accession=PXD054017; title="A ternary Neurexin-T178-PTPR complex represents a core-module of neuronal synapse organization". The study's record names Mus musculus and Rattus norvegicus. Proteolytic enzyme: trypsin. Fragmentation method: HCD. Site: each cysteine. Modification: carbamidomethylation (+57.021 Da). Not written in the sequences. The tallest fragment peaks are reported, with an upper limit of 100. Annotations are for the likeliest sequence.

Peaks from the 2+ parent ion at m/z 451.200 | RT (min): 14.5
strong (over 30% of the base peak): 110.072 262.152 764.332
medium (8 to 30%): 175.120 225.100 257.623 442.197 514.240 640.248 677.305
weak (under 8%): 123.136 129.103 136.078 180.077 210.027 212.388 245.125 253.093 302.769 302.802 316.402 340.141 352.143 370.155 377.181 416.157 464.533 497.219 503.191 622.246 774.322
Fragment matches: 175.12 -> y1 +R | 262.15 -> y2 +S | 377.18 -> y3 +D | 514.24 -> y4 +H | 257.62 -> y4++ | 677.31 -> y5 +Y | 764.33 -> y6 +S | 225.10 -> b2 +HS | 640.25 -> b5 +YHD | 245.13 -> y2-NH3 | 497.22 -> y4-NH3 | 370.16 -> b3-H2O | 622.25 -> b5-H2O | 442.20 -> precursor-H2O++ | 253.09 -> int HD | 416.16 -> int YHD | 503.19 -> int SYHD | 110.07 -> imm H | 136.08 -> imm Y
Leading candidate: HSYHDSR
How sure: confident
Modifications: none
Calculated monoisotopic mass: 900.3838 Da
Explained intensity: 85%
Cleavages seen: 6 of 6
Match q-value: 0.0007
Precursor neutral mass: 900.385 Da
Residues whose order the peaks leave open: none